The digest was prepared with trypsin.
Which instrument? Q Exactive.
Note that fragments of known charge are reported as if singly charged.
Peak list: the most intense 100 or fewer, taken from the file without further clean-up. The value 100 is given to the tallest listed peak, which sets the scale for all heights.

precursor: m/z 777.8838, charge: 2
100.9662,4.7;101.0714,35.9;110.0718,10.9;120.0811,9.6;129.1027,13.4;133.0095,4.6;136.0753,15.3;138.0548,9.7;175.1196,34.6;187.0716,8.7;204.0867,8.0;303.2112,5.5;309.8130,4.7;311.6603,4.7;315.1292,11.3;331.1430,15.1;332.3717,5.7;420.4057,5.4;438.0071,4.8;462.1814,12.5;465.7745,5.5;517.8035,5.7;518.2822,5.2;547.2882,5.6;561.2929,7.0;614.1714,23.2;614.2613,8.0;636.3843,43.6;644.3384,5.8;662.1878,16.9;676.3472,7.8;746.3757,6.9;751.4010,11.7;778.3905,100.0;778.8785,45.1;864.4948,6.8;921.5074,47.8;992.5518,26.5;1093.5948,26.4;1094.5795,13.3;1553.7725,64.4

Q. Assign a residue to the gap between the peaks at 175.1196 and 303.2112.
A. They sit 128.0916 apart, and that matches lysine (K) (residue mass 128.0950).

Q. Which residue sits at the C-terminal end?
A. The residue is arginine (R).

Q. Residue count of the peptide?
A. Residue count: 14.

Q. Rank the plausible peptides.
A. GEQM[Oxidation]TAGLDGYIKR (99%)

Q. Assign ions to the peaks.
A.
imm(Q) 101.0714
imm(Y) 136.0753
y1 175.1196
b2 187.0716
y2 303.2112
b3 315.1292
y5 636.3843
y12-NH3++ 676.3472
y6 751.4010
y7 864.4948
y8 921.5074
y9 992.5518
y10 1093.5948

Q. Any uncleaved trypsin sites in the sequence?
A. The peptide has 1, after K13.